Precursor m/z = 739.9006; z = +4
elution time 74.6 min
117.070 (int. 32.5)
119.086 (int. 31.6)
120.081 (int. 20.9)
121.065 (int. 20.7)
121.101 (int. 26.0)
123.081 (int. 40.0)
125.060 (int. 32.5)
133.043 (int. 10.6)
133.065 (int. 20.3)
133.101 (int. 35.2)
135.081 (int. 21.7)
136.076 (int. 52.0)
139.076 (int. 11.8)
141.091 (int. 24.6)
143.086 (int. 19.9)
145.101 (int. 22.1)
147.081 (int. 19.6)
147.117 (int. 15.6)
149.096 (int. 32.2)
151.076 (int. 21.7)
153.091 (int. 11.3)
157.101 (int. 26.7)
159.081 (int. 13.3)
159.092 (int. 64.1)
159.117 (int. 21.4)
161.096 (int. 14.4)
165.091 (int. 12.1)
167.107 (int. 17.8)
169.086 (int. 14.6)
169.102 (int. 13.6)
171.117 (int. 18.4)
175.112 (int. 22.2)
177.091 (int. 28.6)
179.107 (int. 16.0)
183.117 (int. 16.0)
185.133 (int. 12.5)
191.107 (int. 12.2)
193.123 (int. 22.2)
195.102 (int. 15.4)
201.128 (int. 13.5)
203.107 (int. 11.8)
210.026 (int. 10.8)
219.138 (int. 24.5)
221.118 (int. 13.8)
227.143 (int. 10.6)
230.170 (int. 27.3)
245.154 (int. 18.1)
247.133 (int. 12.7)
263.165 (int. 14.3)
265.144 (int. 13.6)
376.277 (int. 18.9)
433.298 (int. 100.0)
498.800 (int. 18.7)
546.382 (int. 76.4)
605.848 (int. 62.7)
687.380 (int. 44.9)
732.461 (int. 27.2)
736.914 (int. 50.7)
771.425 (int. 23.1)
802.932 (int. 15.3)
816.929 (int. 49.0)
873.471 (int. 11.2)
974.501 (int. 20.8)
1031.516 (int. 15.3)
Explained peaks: 120.081 -> imm. F | 133.043 -> imm. C(cam) | 136.076 -> imm. Y | 159.092 -> imm. W | 230.170 -> whole tag | 376.277 -> y1 | 433.298 -> y2 | 498.800 -> b4 2+ | 546.382 -> y3 | 605.848 -> b6 2+ | 687.380 -> b7 2+ | 732.461 -> y4 | 736.914 -> b8 2+ | 816.929 -> b9 2+ | 873.471 -> b10 2+ | 974.501 -> b12 2+ | 1031.516 -> b13 2+
Call: [+229.1629]-FFK[+229.1629]DVDYVC[+57.0215]ISDNYWLGK[+229.1629] [firm, 99%]
Chemical formula: C131[13C]12H209N26[15N]3O36S
Share of listed intensity explained: 42%
Bond coverage: 12 of 17
Source protein: Cytosolic non-specific dipeptidase (Cndp2, Q9D1A2)
Location: 184-201
Species: Mus musculus
Precursor neutral mass: 2955.573 Da

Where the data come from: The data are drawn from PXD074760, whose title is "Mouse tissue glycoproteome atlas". Source organism: Mus musculus. This study builds a tissue-resolved N-glycoproteome and proteome atlas of adult male and female C57BL/6N mice across 19 tissues to find sex-linked glycosylation differences. For each tissue, digests from five male and five female mice plus a pooled reference were TMT11plex-labelled, then analysed as HILIC-enriched glycopeptide and unenriched peptide fractions. Conditions of this sample: strain: C57BL/6N; material: small intestine; extract: glycopeptide enriched (ZIC-HILIC); sex: 5 male and 5 female mice plus pooled reference in one TMT set. Proteolysis was carried out with trypsin. The peptide ions were fragmented by HCD; the mass spectrometer was Orbitrap Exploris 240.